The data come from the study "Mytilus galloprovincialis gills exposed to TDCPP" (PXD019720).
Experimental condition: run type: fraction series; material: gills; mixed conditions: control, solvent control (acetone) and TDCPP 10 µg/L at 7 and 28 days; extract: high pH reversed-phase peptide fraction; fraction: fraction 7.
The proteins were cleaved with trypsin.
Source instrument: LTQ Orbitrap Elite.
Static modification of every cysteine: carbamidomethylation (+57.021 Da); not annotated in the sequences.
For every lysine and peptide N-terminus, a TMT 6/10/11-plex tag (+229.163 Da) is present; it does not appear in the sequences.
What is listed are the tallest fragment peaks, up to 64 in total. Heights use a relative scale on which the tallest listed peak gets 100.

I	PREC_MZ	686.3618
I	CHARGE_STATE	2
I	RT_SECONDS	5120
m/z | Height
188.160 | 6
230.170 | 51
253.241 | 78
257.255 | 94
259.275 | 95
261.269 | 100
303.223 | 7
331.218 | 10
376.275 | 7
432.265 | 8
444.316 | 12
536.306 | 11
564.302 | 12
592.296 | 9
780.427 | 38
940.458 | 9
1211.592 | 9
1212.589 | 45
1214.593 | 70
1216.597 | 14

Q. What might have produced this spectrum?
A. {"TTCPFCK": "98%"}

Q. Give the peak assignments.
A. tag ion at 230.170; a(1) at 303.223; b(1) at 331.218; y(1) at 376.275; b(2) at 432.265; y(2) at 536.306; a(3) at 564.302; b(3) at 592.296; y(4) at 780.427; y(5) at 940.458